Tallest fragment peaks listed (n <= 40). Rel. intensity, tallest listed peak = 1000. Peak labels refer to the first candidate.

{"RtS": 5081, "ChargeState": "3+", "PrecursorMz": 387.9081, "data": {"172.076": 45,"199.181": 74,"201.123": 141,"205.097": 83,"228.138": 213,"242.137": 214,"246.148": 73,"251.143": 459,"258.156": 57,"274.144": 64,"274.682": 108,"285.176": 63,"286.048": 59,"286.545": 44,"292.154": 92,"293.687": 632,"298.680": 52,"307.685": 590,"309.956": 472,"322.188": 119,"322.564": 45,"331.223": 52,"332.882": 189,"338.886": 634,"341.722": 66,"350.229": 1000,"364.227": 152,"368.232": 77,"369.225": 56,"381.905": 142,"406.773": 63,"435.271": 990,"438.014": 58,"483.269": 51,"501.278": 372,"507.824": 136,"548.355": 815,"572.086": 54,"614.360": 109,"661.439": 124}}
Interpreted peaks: 435.271 -> y(3), 548.355 -> y(4), 307.685 -> b(5)^2, 251.143 -> b(4)^2, 501.278 -> b(4), 242.137 -> b(4)-H2O^2, 364.227 -> b(6)^2, 381.905 -> precursor-H2O^3, 661.439 -> y(5), 322.188 -> y(2), 614.360 -> b(5), 274.682 -> y(4)^2, 258.156 -> b(2), 369.225 -> b(3)-NH3, 298.680 -> b(5)-H2O^2, 331.223 -> y(5)^2, 483.269 -> b(4)-H2O
Peptide matches: {"RTKDILIRF": 0.99}
PTMs: none | Chemical formula: C53H92N16O13 | Calculated mass: 1160.7030 Da | Precursor mass error: -0.4 ppm | Matched intensity: 50% | Bond coverage: 5 of 8 | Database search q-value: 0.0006 | Measured neutral mass: 1160.702 Da | Residues the ladder does not order: R1-T2, K3-D4, R8-F9

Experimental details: The sample under study is from Homo sapiens. Sample details: material: peripheral blood mononuclear cells; clinical group: acute myeloid leukemia; extract: HLA-bound peptides (immunoprecipitation). Sample preparation did not include digestion with a protease. Ion dissociation was performed by CID.